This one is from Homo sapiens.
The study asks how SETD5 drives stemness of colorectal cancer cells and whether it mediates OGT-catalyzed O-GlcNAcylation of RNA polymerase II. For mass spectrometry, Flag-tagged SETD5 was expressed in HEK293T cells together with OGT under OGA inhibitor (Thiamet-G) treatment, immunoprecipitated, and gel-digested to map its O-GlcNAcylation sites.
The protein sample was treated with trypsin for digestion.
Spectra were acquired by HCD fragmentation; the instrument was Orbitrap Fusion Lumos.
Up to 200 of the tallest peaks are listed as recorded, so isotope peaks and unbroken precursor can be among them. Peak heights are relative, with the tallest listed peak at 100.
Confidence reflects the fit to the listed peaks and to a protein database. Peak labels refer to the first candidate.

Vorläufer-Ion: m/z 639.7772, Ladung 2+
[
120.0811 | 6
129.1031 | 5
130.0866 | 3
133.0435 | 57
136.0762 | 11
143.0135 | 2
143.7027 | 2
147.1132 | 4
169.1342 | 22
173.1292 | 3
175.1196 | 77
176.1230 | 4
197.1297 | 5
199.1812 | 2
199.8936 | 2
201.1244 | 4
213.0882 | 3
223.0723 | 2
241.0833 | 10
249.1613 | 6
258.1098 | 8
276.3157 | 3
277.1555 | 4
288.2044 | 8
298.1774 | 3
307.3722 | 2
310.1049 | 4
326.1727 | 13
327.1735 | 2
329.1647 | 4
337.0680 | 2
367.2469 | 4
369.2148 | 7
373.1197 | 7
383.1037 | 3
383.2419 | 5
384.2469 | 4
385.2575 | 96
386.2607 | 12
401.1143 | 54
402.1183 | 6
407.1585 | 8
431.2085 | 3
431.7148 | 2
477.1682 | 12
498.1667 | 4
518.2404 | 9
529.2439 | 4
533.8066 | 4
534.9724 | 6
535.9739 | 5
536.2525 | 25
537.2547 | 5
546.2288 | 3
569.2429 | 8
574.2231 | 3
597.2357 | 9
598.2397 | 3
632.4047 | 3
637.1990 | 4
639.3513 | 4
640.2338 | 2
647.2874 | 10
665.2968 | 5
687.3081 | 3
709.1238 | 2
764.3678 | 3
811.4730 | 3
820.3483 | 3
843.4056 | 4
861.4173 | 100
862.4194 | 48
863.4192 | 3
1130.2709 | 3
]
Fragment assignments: 175.1196 (y1 +R), 288.2044 (y2 +L), 385.2575 (y3 +P), 536.2525 (y4 +C[+47.9847]), 665.2968 (y5 +E), 764.3678 (y6 +V), 861.4173 (y7 +P), 431.2085 (y7^2), 258.1098 (b2 +QE), 367.2469 (y3-H2O), 518.2404 (y4-H2O), 647.2874 (y5-H2O), 843.4056 (y7-H2O), 241.0833 (b2-NH3), 401.1143 (b3-NH3), 498.1667 (b4-NH3), 597.2357 (b5-NH3), 169.1342 (int PV-CO), 197.1297 (int PV), 326.1727 (int PVE), 477.1682 (int PVEC[+47.9847]), 574.2231 (int PVEC[+47.9847]P), 687.3081 (int PVEC[+47.9847]PL), 133.0435 (Imm-C(cam)), 176.1230 (y1+i), 327.1735 (int PVE+i), 386.2607 (y3+i), 402.1183 (b3-NH3+i), 537.2547 (y4+i), 598.2397 (b5-NH3+i), 862.4194 (y7+i), 863.4192 (y7+2i)
Candidate sequences:
- QEC[+57.0215]PVEC[+47.9847]PLR (high)
PTMs: carbamidomethylation on C3 and trioxidation on C7 | Molecular formula: C50H83N15O20S2 | Calculated monoisotopic mass: 1277.5380 Da | Error: +1.4 ppm | Protein match: Histone-lysine N-methyltransferase SETD5 (SETD5, Q9C0A6) | Protein's organism: Homo sapiens | Order taken from the database: Q1-E2